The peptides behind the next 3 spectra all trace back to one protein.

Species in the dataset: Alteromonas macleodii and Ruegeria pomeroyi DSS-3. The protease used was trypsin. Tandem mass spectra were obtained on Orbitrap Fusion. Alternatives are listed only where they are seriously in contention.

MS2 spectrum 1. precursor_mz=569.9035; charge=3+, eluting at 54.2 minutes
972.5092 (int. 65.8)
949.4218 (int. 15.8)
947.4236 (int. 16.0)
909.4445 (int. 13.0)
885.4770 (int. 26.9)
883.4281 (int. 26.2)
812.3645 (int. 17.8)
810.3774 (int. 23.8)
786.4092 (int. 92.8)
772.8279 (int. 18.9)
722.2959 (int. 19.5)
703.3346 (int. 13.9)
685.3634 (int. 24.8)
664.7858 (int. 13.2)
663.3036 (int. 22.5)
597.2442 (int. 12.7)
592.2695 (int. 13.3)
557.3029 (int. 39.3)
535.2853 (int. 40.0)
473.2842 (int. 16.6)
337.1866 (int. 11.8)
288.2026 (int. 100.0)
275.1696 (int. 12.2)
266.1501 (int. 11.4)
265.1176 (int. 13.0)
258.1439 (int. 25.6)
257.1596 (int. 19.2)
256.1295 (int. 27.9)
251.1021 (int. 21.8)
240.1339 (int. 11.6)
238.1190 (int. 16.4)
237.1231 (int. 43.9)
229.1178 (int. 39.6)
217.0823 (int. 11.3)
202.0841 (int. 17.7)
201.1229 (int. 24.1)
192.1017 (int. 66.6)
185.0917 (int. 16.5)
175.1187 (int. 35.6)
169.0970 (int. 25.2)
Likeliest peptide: YTDYTDHDYC[Carbamidomethyl]VQK (confident)
Ions assigned: 237.1231 -> a2, 257.1596 -> y2-H2O, 258.1439 -> y2-NH3, 265.1176 -> b2, 275.1696 -> y2, 664.7858 -> y10++, 722.2959 -> y11++, 772.8279 -> y12++, 812.3645 -> y6, 949.4218 -> y7
Further peaks fit a co-eluting peptide: APSVTQGPDLR [z=2] - 169.0970 -> b2, 175.1187 -> y1, 256.1295 -> b3, 288.2026 -> y2, 557.3029 -> y5, 685.3634 -> y6, 786.4092 -> y7, 885.4770 -> y8, 972.5092 -> y9

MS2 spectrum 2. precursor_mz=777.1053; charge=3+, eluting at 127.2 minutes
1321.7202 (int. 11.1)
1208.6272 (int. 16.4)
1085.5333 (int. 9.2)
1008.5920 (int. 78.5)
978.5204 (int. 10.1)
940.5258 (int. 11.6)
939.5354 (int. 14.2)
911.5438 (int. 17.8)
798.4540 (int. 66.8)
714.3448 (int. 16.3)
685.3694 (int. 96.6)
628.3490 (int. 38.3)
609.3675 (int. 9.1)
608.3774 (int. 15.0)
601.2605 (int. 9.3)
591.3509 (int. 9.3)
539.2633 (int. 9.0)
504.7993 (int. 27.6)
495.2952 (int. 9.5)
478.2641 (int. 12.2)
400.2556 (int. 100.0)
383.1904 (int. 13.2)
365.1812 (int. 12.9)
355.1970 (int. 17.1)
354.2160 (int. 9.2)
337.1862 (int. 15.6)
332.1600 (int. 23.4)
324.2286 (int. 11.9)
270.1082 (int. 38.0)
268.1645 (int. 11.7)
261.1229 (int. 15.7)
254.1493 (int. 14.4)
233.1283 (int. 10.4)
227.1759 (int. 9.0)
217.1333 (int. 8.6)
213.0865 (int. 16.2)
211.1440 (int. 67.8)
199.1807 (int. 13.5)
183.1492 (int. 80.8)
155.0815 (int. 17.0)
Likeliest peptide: IINGPIPYAPDGLPLIGPMPGVK (confident)
Ions assigned: 155.0815 -> GP internal, 183.1492 -> PI-CO internal, 199.1807 -> a2, 211.1440 -> PI internal, 213.0865 -> PD internal, 227.1759 -> b2, 233.1283 -> PY-CO internal, 254.1493 -> PGV internal, 261.1229 -> PY internal, 268.1645 -> GPI internal, 270.1082 -> PDG internal, 324.2286 -> LPL internal, 332.1600 -> PYA internal, 383.1904 -> PDGL internal, 400.2556 -> y4, 478.2641 -> b5-NH3, 495.2952 -> b5, 504.7993 -> y10++, 591.3509 -> b6-NH3, 601.2605 -> PYAPDG internal, 608.3774 -> b6, 628.3490 -> y6, 685.3694 -> y7, 798.4540 -> y8, 911.5438 -> y9, 939.5354 -> b9, 1008.5920 -> y10, 1208.6272 -> b12, 1321.7202 -> b13

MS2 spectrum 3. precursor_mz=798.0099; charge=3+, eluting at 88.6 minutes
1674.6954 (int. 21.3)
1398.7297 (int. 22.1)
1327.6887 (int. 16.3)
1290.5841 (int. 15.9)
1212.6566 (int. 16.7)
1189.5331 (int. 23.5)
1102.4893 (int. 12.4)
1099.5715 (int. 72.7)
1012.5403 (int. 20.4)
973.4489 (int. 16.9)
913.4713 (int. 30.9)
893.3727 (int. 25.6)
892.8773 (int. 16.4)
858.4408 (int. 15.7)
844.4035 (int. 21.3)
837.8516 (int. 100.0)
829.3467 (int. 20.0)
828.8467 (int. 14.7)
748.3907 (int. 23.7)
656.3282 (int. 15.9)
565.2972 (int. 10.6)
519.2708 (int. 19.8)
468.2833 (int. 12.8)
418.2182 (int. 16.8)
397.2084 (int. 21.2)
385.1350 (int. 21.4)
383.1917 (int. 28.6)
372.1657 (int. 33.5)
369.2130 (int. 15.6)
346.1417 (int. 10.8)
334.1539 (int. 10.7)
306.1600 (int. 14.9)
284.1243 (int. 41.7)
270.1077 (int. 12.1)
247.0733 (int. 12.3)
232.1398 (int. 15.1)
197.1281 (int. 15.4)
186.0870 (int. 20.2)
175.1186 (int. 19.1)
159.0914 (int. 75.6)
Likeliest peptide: ANWFAQPGDDTSEESTHTWGR (confident)
Ions assigned: 159.0914 -> imm W, 175.1186 -> y1, 186.0870 -> b2, 232.1398 -> y2, 270.1077 -> PGD internal, 306.1600 -> WF-CO internal, 334.1539 -> WF internal, 372.1657 -> b3, 385.1350 -> PGDD internal, 418.2182 -> y3, 519.2708 -> y4, 656.3282 -> y5, 828.8467 -> y15-H2O++, 829.3467 -> y15-H2O++ isotope, 837.8516 -> y15++, 844.4035 -> y7, 892.8773 -> y16-H2O++, 893.3727 -> y16-NH3++, 973.4489 -> y8, 1102.4893 -> y9, 1674.6954 -> y15
Further peaks fit a co-eluting peptide: VPADISVDAEVGIGPR [z=2] - 197.1281 -> b2, 383.1917 -> b4, 913.4713 -> y9, 1012.5403 -> y10, 1099.5715 -> y11, 1212.6566 -> y12, 1327.6887 -> y13

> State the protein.
Aminomethyl transferase family protein (SPO3400, Q5LN12, Ruegeria pomeroyi).

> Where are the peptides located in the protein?
IINGPIPYAPDGLPLIGPMPGVK (331-353), YTDYTDHDYCVQK (396-408), ANWFAQPGDDTSEESTHTWGR (457-477).

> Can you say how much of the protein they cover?
covered=57; length=815 residues; coverage=7%